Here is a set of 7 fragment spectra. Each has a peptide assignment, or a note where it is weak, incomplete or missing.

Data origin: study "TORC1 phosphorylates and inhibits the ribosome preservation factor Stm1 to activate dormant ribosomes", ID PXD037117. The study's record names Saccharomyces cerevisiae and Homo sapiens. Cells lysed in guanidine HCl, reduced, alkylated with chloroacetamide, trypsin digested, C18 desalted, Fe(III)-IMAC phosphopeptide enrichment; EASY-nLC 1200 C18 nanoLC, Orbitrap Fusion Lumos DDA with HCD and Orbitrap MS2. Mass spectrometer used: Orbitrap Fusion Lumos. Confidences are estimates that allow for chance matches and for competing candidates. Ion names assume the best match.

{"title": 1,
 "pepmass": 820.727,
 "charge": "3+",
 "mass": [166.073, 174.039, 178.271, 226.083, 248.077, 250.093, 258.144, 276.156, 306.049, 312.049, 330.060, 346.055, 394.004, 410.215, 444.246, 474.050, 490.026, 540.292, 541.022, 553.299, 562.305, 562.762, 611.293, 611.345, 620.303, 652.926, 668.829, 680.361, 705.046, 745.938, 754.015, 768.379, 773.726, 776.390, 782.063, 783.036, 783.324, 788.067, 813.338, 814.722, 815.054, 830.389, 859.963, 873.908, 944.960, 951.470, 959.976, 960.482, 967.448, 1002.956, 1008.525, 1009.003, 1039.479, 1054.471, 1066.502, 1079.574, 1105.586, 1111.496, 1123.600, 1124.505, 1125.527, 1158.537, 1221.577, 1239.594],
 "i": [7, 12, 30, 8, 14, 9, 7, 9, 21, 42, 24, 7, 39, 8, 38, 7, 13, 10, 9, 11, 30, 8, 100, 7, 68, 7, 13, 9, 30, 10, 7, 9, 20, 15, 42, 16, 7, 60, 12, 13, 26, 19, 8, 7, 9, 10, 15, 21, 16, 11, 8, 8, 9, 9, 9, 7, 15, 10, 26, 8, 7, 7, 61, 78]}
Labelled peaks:
258.144	y_2-H2O
276.156	y_2
410.215	HSGK internal
444.246	y_4
562.305	y_11-H3PO4++
562.762	y_10++
611.293	y_11++
611.345	PPTITT internal
620.303	b_11++
668.829	b_12++
754.015	y_20+++
783.036	y_21+++
788.067	parent-H3PO4+++
813.338	y_7
814.722	parent-H2O+++
815.054	parent-NH3+++
830.389	b_7
959.976	b_18-H3PO4++
960.482	b_18-H3PO4++ isotope
967.448	b_8
1054.471	b_9
1066.502	y_19++
1111.496	b_10
1123.600	y_11-H3PO4
1221.577	y_11
1239.594	b_11
Candidate peptides:
1) LSQKEEDHSGKPPTITTS(ph)PAEK: fair, 65%
2) LSQKEEDHSGKPPTIT(ph)TSPAEK: speculative, 20%
3) LSQKEEDHSGKPPTITT(ph)SPAEK: speculative, 10%
The doubt is over which residue is modified.

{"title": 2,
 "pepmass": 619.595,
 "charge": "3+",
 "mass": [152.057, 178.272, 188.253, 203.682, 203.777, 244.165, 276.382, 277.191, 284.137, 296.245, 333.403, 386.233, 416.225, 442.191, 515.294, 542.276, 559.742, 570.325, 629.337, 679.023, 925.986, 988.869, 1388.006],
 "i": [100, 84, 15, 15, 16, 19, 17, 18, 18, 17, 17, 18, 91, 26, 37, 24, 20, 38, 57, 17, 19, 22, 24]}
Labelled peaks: nothing assigned
Candidate peptides: unassigned

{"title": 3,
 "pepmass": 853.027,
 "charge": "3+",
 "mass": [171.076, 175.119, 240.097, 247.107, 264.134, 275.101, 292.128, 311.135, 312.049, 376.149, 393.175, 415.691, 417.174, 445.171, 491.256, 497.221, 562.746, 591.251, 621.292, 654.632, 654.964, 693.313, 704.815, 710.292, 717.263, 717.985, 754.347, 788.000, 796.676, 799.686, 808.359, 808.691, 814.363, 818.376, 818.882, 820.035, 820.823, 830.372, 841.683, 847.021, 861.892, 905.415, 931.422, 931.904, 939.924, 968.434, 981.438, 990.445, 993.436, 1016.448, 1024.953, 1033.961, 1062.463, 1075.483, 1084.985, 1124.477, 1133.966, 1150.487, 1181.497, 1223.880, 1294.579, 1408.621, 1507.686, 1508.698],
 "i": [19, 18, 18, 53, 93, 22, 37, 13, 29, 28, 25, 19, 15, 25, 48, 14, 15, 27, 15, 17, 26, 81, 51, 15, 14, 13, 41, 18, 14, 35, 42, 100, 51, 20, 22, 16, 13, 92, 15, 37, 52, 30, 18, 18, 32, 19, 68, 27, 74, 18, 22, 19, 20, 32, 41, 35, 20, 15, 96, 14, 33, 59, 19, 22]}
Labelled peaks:
175.119	y_1
264.134	a_2
275.101	b_2-NH3
292.128	b_2
376.149	b_3-NH3
393.175	b_3
415.691	y_7++
491.256	y_4
497.221	y_8++
562.746	y_9++
591.251	y_10++
693.313	y_6
704.815	y_12++
754.347	y_13++
818.376	y_14++
818.882	y_14++ isotope
830.372	y_7
847.021	parent-H2O+++
861.892	y_15++
905.415	y_16++
939.924	y_17-H3PO4++
990.445	y_18-H3PO4++
993.436	y_8
1033.961	y_19-H3PO4++
1124.477	y_9
1181.497	y_10
1294.579	y_11
1408.621	y_12
1507.686	y_13
1508.698	y_13 isotope
Candidate peptides:
1) QYTSTS(ph)SSQVNLGMYHSDTNTR: good, 85%
2) QYTST(ph)SSSQVNLGMYHSDTNTR: speculative, 10%
The doubt is over which residue is modified.

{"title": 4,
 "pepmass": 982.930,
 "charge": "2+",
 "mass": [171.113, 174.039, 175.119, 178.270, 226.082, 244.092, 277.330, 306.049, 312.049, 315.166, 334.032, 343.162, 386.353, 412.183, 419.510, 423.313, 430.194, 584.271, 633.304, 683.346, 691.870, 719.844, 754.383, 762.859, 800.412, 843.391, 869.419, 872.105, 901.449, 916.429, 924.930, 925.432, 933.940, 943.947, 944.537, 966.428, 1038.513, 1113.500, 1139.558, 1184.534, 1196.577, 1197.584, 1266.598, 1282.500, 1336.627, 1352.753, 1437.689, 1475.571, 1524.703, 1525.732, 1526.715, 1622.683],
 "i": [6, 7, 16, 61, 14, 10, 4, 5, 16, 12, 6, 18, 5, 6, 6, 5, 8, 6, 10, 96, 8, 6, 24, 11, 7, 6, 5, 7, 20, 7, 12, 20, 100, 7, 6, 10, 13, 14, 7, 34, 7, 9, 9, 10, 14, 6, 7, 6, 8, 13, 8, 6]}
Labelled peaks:
175.119	y_1
226.082	b_2-H2O
244.092	b_2
315.166	a_3
343.162	b_3
412.183	b_4-H2O
430.194	b_4
584.271	b_6-H2O
633.304	y_12-H3PO4++
683.346	y_6
754.383	y_7
762.859	y_15-H3PO4++
869.419	y_17-H3PO4++
901.449	y_8
933.940	parent-H3PO4++
966.428	b_10-H3PO4
1038.513	y_9
1113.500	b_11-H3PO4
1139.558	y_10
1184.534	b_12-H3PO4
1196.577	y_11
1197.584	y_11 isotope
1282.500	b_12
1336.627	y_13-H3PO4
1437.689	y_14-H3PO4
1524.703	y_15-H3PO4
1622.683	y_15
Candidate peptides:
1) (ac)-SNVSTAS(ph)GTHFAPPQADR: good, 95%

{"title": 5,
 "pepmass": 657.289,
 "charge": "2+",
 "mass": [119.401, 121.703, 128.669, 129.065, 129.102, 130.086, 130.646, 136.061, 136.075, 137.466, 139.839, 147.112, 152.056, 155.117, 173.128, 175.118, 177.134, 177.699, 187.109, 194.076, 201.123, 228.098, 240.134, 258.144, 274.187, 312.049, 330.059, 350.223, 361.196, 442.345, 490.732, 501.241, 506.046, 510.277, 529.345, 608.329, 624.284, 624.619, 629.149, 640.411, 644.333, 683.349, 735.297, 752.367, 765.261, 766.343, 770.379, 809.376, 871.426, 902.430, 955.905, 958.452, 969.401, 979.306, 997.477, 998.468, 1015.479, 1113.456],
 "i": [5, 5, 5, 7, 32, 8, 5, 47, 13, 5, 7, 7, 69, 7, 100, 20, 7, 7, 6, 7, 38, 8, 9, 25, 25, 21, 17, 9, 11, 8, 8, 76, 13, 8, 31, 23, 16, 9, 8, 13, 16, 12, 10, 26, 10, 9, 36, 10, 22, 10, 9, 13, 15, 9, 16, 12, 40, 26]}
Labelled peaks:
173.128	a_2
175.118	y_1
201.123	b_2
240.134	b_3-H2O
258.144	b_3
501.241	y_4
683.349	y_6-H3PO4
770.379	y_7-H3PO4
871.426	y_8-H3PO4
958.452	y_9-H3PO4
969.401	y_8
1015.479	y_10-H3PO4
1113.456	y_10
Candidate peptides:
1) SLGSTSS(ph)LPNDR: good, 90%
2) SLGSTS(ph)SLPNDR: speculative, 5%
The doubt is over which residue is modified.

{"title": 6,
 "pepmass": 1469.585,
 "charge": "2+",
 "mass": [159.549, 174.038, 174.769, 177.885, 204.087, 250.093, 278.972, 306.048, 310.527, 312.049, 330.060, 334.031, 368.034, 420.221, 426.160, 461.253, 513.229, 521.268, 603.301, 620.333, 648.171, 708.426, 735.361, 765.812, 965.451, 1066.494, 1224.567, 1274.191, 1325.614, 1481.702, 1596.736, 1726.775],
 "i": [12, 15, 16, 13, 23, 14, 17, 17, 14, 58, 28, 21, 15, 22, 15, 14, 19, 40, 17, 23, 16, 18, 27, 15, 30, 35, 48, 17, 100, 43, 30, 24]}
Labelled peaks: nothing assigned
Candidate peptides: unidentified

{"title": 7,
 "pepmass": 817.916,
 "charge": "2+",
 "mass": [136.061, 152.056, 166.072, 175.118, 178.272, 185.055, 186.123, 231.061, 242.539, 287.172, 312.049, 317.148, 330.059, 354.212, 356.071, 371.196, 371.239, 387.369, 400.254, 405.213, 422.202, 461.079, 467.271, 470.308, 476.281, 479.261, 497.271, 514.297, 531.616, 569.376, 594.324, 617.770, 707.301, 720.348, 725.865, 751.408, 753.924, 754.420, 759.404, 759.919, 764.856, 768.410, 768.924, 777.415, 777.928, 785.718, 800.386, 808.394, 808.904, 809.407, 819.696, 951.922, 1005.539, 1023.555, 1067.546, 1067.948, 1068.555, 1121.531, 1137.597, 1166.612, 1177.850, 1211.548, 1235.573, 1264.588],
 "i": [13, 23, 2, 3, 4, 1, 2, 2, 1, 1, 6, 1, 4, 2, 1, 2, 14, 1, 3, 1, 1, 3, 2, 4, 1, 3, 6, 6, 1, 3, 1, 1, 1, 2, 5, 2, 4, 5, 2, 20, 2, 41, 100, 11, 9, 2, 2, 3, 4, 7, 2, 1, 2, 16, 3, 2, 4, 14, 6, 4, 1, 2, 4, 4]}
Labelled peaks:
175.118	y_1
186.123	b_2
287.172	b_3
354.212	y_3-NH3
371.239	y_3
400.254	b_4
470.308	y_4
497.271	b_5-NH3
514.297	b_5
569.376	y_5
594.324	b_6-NH3
768.924	parent-H3PO4++
808.904	parent-H2O++
809.407	parent-NH3++
1023.555	y_10-H3PO4
1067.546	b_11-H3PO4
1121.531	y_10
1137.597	y_11-H3PO4
1166.612	b_12-H3PO4
1235.573	y_11
1264.588	b_12
Candidate peptides:
1) KGTINPSNSS(ph)VVPVR: tentative, 40%
2) KGTINPSNS(ph)SVVPVR: tentative, 40%
3) KGTINPS(ph)NSSVVPVR: speculative, 20%
The doubt is over which residue is modified.